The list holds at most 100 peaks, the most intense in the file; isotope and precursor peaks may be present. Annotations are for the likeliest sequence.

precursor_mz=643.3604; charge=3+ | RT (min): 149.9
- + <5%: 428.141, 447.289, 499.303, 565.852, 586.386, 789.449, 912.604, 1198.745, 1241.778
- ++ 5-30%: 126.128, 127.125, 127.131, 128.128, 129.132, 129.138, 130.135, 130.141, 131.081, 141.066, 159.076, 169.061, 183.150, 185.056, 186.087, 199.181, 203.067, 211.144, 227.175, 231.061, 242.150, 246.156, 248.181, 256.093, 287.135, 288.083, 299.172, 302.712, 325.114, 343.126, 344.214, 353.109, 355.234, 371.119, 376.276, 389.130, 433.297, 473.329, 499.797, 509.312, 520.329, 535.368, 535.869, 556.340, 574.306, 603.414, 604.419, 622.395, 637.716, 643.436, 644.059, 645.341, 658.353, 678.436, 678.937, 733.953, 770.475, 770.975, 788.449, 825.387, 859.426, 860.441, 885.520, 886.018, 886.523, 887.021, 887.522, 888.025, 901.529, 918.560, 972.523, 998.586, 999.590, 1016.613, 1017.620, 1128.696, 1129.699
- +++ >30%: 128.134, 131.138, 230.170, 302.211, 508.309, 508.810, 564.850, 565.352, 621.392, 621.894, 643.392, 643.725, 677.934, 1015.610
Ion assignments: y(7)++ (508.309), reporter ion (128.134), y(7) (1015.610), y(3)++ (302.211), y(8)++ (564.850), y(9)++ (621.392), whole tag (230.170), y(7)++ 13C (508.810), y(8)++ 13C (565.352), reporter ion (131.138), y(9)++ 13C (621.894), y(10)++ (677.934), reporter ion (129.138), b(2) (231.061), y(1) (376.276), y(10)++ 13C (678.436), y(7) 13C (1016.613), int(GQ) (186.087), reporter ion (127.131), y(3) (603.414), int(GQL) (299.172), reporter ion (128.128), reporter ion (129.132), int(LL-CO) (199.181), int(LL) (227.175), y(3)++ 13C (302.712), reporter ion (127.125), a(2) (203.067), reporter ion (130.141), b(3) (288.083), y(7)-NH3 (998.586), reporter ion (130.135), int(GT) (159.076), y(8) (1128.696), reporter ion (126.128), y(5)-NH3 (788.449), int(LP-CO) (183.150), y(3) 13C (604.419), y(7)-NH3++ (499.797), y(10)++ 13C2 (678.937), y(12)++ 13C (770.975), int(LP) (211.144), y(7)++ 13C2 (509.312), y(7) 13C2 (1017.620), b(4) (389.130), y(9)++ 13C2 (622.395), y(12)++ (770.475), int(QLL) (355.234), int(GT-H2O) (141.066), y(8)-NH3++ (556.340), y(8) 13C (1129.699), y(6)-NH3 (901.529), int(QL) (242.150), int(TGQ) (287.135), b(4)-H2O (371.119), y(7)-NH3 13C (999.590), y(6) (918.560), int(GT-CO) (131.081), y(9) (1241.778), y(8)++ 13C2 (565.852), y(3)-NH3 (586.386), y(7)-H2O++ (499.303), b(5)-H2O (428.141), y(5)-NH3 13C (789.449)
Candidates:
1. DDGTGQLLLPLSDARK(+229.16): 99%
Modifications: a TMT 6/10/11-plex tag on K16 | Calculated monoisotopic mass: 1927.0577 Da | Precursor mass error: +0.8 ppm | Share of listed intensity explained: 75% | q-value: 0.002 | Protein: Plectin (PLEC, Q15149) | Position in protein: 4004-4019

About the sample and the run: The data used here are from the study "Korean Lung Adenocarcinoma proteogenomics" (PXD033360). Taxonomy: Homo sapiens. Recorded for this sample: material: lung tissue; clinical group: never-smoker lung adenocarcinoma without EGFR or ALK alteration; extract: tryptic peptides, high-pH reversed-phase fraction, global proteome; fraction: 9. Protease for the digest: trypsin. Setup: Q Exactive, HCD.